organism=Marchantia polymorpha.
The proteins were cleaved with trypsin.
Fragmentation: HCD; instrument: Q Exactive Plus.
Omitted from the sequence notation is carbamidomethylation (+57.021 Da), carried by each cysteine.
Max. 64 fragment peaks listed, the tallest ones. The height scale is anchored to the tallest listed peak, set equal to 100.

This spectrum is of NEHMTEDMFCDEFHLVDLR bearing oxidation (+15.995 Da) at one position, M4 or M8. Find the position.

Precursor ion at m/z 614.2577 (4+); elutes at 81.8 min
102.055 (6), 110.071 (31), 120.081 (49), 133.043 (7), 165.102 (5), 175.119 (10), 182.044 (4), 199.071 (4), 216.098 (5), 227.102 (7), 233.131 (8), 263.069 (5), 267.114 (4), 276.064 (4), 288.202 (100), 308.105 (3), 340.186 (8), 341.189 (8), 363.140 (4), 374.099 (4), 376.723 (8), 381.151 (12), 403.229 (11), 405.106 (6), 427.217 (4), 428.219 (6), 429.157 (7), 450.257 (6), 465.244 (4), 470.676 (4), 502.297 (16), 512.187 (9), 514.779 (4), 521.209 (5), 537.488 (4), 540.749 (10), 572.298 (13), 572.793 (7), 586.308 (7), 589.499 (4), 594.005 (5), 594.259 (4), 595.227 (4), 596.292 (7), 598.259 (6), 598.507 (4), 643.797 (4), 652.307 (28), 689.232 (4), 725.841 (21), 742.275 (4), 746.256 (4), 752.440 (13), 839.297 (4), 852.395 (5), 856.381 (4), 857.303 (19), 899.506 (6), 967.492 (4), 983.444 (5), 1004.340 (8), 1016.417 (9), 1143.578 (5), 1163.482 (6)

Fits M8, not M4: b7++ at 429.157, b4 at 512.187 and b7 at 857.303. The modification lies on M8, hence NEHMTEDM[+15.9949]FCDEFHLVDLR.

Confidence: very high
Ion assignments: 102.06: imm E, 110.07: imm H, 120.08: imm F, 133.04: imm C(cam), 175.12: y1, 216.10: a2, 263.07: int. DM[+15.9949], 276.06: int. CD, 288.20: y2, 308.11: int. FC, 363.14: b3-H2O, 376.72: y6++, 381.15: b3, 403.23: y3, 405.11: int. CDE, 429.16: b7++, 450.26: y7++, 465.24: int. HLVD, 502.30: y4, 512.19: b4, 514.78: y8++, 595.23: b5-H2O, 598.26: parent-CH4SO++++, 598.51: parent-CH4SO++++ isotope, 643.80: y10-NH3++, 652.31: y10++, 725.84: y11++, 742.28: b6, 752.44: y6, 839.30: b7-H2O, 857.30: b7, 899.51: y7, 1004.34: b8, 1143.58: y9